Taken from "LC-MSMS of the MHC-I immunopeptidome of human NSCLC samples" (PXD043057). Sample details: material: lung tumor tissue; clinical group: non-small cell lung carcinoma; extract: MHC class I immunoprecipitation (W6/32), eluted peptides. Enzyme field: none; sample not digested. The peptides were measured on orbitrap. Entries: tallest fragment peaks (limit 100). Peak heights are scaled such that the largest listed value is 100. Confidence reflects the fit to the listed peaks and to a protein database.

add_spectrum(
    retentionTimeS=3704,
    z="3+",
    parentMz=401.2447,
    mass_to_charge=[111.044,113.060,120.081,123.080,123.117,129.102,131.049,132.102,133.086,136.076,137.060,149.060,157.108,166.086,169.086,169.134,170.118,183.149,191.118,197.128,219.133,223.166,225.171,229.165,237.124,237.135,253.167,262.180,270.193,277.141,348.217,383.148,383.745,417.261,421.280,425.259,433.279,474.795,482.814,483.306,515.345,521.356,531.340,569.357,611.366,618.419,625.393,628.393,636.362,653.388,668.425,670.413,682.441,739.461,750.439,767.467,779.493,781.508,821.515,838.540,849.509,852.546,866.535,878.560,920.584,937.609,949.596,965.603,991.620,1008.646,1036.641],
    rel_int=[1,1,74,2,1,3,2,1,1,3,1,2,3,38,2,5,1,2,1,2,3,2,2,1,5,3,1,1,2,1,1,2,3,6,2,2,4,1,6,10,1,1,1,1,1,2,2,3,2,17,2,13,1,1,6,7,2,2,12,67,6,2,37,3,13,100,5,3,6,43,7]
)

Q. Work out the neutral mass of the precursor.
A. The m/z less the proton mass (1.00728), all multiplied by 3, is 1200.712 Da.

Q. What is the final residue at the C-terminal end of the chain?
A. Phenylalanine, i.e. F.

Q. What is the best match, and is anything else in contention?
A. RLFPRPVVAF, 0.99

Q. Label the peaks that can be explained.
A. [(166.086, "y1"), (237.124, "y2"), (270.193, "b2"), (417.261, "b3"), (670.413, "b5"), (767.467, "b6"), (866.535, "b7"), (965.603, "b8"), (483.306, "b8 2+"), (1036.641, "b9"), (253.167, "b2-NH3"), (653.388, "b5-NH3"), (750.439, "b6-NH3"), (849.509, "b7-NH3"), (425.259, "b7-NH3 2+"), (474.795, "b8-NH3 2+"), (838.540, "a7"), (937.609, "a8"), (1008.646, "a9"), (169.134, "internal PV-CO"), (197.128, "internal PV"), (120.081, "imm(F)")]

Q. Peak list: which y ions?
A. y1 and y2.

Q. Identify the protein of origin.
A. MAP kinase-activating death domain protein (MADD, Q8WXG6), residues 514 to 523.